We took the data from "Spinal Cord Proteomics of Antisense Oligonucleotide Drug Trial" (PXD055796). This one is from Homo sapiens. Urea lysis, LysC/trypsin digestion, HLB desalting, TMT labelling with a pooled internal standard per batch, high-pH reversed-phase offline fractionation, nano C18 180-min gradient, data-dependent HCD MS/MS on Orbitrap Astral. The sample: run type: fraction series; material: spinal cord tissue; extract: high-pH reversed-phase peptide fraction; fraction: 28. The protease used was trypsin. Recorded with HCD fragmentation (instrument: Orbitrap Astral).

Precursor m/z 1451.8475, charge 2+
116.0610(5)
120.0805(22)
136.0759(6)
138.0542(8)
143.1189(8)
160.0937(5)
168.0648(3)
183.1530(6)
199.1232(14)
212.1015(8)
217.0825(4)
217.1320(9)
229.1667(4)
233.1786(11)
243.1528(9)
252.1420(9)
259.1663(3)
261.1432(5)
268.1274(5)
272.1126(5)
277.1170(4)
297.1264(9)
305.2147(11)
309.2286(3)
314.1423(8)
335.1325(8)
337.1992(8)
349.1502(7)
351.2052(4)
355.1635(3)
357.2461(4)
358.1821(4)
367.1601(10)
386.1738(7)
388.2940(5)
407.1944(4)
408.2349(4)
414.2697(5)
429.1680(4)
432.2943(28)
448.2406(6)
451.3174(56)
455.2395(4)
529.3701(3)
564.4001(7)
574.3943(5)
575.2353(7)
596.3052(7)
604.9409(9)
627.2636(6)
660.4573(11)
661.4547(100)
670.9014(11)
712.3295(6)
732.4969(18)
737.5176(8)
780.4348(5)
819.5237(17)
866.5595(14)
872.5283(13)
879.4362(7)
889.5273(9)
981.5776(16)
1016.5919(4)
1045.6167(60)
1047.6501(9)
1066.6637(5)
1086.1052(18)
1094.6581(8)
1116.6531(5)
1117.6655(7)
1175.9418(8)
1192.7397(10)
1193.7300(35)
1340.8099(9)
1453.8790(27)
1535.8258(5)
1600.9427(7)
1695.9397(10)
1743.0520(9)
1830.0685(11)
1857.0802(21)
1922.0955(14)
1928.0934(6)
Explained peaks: 451.32 y_1 +K(tmtpro), 564.40 y_2 +L, 661.45 y_3 +P, 732.50 y_4 +A, 819.52 y_5 +S, 1045.62 y_7 +PE, 1116.65 y_8 +A, 1922.10 y_14, 737.52 b_1 +(tmtpro)-K(tmtpro), 866.56 b_2 +E, 981.58 b_3 +D, 1094.66 b_4 +L, 1193.73 b_5 +V, 1340.81 b_6 +F, 1453.88 b_7 +I, 1600.94 b_8 +F, 1086.11 b_13++, 1066.66 a_4, 217.08 int ES, 120.08 imm. F, 305.21 whole tag
ID: (tmtpro)-K(tmtpro)EDLVFIFWAPESAPLK(tmtpro)
P(correct): 99%
PTMs: a TMTpro tag on the N-terminus, a TMTpro tag on K1 and a TMTpro tag on K17; Calculated monoisotopic mass: 2901.6826 Da; Intensity explained: 50%; Bonds covered: 15 of 16; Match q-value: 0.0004; Observed mass: 2901.680 Da; Order taken from the database: P11-E12